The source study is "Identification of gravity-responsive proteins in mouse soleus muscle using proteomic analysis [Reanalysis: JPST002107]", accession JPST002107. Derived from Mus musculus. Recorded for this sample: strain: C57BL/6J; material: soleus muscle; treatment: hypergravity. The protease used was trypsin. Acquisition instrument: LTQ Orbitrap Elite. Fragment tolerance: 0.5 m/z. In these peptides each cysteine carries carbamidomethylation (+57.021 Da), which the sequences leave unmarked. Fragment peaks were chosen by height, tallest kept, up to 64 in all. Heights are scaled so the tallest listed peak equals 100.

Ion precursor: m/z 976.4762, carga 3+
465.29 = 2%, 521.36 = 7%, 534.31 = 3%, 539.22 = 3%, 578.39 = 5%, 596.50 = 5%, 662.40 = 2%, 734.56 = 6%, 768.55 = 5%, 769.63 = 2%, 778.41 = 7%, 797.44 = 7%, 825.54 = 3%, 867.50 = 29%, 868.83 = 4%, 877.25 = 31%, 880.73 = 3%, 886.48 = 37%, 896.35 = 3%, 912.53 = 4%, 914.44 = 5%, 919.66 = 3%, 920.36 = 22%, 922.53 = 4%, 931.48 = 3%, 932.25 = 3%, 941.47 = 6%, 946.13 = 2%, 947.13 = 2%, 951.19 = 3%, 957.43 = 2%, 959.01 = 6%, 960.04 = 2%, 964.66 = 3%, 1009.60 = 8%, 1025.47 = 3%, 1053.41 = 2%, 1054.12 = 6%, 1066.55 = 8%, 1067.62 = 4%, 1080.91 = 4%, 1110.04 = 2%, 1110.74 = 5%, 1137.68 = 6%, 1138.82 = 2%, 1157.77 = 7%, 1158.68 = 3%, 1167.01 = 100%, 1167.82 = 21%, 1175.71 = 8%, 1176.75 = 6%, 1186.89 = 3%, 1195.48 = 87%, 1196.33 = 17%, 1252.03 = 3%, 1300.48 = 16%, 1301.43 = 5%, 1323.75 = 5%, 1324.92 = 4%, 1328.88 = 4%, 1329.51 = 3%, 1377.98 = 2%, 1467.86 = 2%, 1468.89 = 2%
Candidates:
#1 GLTGPIGP[Oxidation]P[Oxidation]GP[Oxidation]AGAP[Oxidation]GDKGEAGPSGPP[Oxidation]GPTGAR, favoured
Precursor neutral mass: 2926.407 Da
Peaks accounted for:
y8	768.55
y9	825.54
y10	912.53
y11	1009.60
y12	1066.55
y13	1137.68
y15	1323.75
y25^2	1110.04
y26^2	1167.01
y27^2	1195.48
y29^2	1300.48
y29^3	867.50
y30^2	1328.88
y30^3	886.48
b7	596.50
b6-H2O	521.36
b7-H2O	578.39
y8 M+1	769.63
y12 M+1	1067.62
y13 M+1	1138.82
y15 M+1	1324.92